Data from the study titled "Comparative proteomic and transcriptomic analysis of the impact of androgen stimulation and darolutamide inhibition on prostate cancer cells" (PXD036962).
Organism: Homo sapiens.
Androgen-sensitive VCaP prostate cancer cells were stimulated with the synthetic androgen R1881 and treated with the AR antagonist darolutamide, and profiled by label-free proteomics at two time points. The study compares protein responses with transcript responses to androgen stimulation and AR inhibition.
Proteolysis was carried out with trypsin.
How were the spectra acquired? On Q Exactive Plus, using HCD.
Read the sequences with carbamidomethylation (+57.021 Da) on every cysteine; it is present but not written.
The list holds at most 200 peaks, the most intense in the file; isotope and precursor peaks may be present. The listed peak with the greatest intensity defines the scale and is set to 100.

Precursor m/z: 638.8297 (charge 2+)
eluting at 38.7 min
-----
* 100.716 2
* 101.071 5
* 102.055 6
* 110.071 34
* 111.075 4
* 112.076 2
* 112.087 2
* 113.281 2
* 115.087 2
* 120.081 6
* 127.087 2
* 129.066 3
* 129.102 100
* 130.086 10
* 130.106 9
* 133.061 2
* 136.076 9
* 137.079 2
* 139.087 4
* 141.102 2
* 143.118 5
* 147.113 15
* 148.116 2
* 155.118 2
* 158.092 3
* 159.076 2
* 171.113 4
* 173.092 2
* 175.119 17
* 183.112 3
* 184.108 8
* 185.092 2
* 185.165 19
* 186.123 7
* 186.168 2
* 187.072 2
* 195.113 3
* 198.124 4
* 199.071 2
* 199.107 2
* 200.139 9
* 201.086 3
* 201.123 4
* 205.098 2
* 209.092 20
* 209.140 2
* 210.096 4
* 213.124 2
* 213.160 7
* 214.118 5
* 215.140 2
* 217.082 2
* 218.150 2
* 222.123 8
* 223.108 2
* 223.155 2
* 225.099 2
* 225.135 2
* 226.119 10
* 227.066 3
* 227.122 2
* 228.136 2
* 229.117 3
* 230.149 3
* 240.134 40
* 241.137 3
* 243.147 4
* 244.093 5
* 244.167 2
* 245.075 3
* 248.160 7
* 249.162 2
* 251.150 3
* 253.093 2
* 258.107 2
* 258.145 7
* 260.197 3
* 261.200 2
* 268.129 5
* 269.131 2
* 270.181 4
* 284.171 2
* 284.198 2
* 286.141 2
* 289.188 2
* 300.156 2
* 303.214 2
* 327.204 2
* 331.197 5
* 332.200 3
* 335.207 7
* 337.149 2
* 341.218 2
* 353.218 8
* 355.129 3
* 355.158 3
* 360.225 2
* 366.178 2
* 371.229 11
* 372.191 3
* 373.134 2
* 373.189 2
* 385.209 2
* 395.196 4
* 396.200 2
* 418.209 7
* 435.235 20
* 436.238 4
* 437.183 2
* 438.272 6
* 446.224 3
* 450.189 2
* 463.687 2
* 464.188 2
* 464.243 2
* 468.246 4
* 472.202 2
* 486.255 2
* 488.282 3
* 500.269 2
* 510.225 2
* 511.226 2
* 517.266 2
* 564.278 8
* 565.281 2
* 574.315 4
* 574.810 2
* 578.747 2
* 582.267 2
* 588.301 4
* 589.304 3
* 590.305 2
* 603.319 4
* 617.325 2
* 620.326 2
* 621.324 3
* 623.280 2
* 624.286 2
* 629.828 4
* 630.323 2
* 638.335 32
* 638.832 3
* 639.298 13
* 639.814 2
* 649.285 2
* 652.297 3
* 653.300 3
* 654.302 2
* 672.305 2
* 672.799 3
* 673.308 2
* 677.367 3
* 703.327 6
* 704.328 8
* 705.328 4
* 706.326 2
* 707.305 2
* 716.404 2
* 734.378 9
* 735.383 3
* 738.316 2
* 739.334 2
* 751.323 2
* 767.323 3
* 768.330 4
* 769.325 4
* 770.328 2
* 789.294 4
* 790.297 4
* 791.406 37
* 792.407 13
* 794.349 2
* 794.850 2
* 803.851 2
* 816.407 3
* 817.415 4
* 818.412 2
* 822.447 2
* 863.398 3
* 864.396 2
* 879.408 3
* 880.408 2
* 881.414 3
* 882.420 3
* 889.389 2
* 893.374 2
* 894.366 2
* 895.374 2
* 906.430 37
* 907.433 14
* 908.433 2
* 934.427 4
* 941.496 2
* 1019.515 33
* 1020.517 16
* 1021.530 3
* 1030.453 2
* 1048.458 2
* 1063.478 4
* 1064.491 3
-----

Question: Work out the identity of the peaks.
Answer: 175.12 y1 | 435.24 y3 | 564.28 y4 | 677.37 y5 | 734.38 y6 | 791.41 y7 | 906.43 y8 | 1019.52 y9 | 258.15 b2 | 371.23 b3 | 486.26 b4 | 158.09 y1-NH3 | 418.21 y3-NH3 | 240.13 b2-H2O | 353.22 b3-H2O | 468.25 b4-H2O | 102.06 a1 | 230.15 a2 | 629.83 parent-H2O++ | 638.83 parent++ | 228.14 internal-GGI | 286.14 internal-LDG | 300.16 internal-GIE | 112.09 imm R-NH3 | 136.08 imm Y | 137.08 imm Y isotope | 241.14 b2-H2O isotope | 436.24 y3 isotope | 565.28 y4 isotope | 735.38 y6 isotope | 792.41 y7 isotope | 907.43 y8 isotope | 908.43 y8 2nd isotope | 1020.52 y9 isotope | 1021.53 y9 2nd isotope

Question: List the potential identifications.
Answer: {"EKLDGGIEPYR": 0.99}
Probable co-eluting peptide: NKEDQYDHLDAADM[Oxidation]TK, 3+, precursor 637.28. Ions: 147.11 y1 | 243.15 b2 | 248.16 y2 | 395.20 y3 | 510.23 y4 | 652.30 y6 | 767.32 y7 | 880.41 y8